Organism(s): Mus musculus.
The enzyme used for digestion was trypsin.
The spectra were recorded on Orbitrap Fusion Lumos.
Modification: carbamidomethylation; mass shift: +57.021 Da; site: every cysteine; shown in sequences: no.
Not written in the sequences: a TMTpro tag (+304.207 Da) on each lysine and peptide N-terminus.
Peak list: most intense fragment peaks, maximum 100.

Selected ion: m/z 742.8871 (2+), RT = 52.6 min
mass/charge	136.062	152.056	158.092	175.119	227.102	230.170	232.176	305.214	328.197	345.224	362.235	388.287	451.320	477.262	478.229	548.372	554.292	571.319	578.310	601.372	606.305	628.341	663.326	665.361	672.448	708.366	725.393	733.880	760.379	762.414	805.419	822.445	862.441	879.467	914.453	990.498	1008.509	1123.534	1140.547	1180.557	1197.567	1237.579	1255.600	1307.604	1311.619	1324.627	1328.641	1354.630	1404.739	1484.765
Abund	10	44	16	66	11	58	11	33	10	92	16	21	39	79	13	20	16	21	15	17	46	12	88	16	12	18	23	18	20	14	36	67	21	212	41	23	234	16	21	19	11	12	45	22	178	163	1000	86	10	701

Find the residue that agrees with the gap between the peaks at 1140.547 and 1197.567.
Difference 57.020, in line with glycine (G) (residue mass 57.021).

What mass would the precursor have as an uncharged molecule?
By the relation M = (m/z − 1.00728) × 2, M is 1483.760 Da.

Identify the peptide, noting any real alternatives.
GDEGPPGPEGLR
Chance of being right: 0.99
Competing matches: -

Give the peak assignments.
mz,ion
175.119,y1
345.224,y3
571.319,y5
628.341,y6
725.393,y7
822.445,y8
879.467,y9
1008.509,y10
1123.534,y11
362.235,b1
477.262,b2
606.305,b3
663.326,b4
760.379,b5
914.453,b7
1140.547,b9
1197.567,b10
158.092,y1-NH3
328.197,y3-NH3
554.292,y5-NH3
708.366,y7-NH3
805.419,y8-NH3
862.441,y9-NH3
990.498,y10-H2O
578.310,a3
733.880,parent-H2O++
1484.765,parent
478.229,int(PPGPE)
305.214,cleaved tag

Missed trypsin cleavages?
Zero.

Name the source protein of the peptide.
Collagen alpha-1(VI) chain (Col6a1, Q04857), residues 478 to 489.

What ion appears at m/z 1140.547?
The peak at m/z 1140.547 comes from b9, that is, the first 9 residues (GDEGPPGPE), charge 1+.

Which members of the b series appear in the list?
b1, b2, b3, b4, b5, b7, b9 and b10.